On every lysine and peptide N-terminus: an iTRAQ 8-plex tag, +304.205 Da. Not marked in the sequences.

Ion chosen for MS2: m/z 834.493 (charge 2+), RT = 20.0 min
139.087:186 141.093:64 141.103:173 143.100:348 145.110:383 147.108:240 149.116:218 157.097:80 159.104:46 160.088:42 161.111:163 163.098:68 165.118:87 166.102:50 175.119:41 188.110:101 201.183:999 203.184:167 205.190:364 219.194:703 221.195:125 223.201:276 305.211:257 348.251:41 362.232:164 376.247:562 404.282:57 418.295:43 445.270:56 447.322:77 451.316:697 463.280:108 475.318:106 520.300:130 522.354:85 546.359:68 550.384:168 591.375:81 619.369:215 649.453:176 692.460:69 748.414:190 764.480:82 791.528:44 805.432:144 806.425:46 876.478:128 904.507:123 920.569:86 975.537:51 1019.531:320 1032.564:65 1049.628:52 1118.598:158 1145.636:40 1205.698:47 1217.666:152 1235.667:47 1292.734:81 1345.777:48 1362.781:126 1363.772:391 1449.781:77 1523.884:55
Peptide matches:
* ASGVEGVDVVK (confidence 99%)
Modified residues: only the fixed ones; Elemental formula: C59[13C]14H126N18[15N]2O23; Calculated monoisotopic mass: 1666.9715 Da; Share of listed intensity explained: 36%; Bond coverage: 10 of 10; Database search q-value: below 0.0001; Protein: hexokinase (A0A3Q1FQF1); Location: 177-187; Observed mass: 1666.971 Da; Residues whose order the peaks leave open: none
Assignments: 451.316 = y1; 550.384 = y2; 649.453 = y3; 764.480 = y4; 920.569 = y6; 1205.698 = y9; 1292.734 = y10; 376.247 = b1; 463.280 = b2; 520.300 = b3; 619.369 = b4; 748.414 = b5; 805.432 = b6; 904.507 = b7; 1019.531 = b8; 1118.598 = b9; 1217.666 = b10; 445.270 = b2-18; 348.251 = a1; 591.375 = a4; 305.211 = whole tag

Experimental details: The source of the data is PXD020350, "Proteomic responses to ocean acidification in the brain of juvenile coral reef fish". Sample from Acanthochromis polyacanthus. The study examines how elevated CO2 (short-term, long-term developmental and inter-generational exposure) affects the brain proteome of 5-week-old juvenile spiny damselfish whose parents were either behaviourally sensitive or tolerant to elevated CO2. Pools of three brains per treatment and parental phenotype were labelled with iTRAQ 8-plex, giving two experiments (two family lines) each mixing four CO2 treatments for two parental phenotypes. Experimental condition: material: whole brain; time: juvenile, 5 weeks old; extract: protein, tryptic peptides, SCX fractionated; mixed channels: control and elevated CO2 (short-term, long-term, inter-generational) for sensitive and tolerant parental phenotypes. Peptides were produced with trypsin as the protease. Mass spectrometer: Q Exactive HF.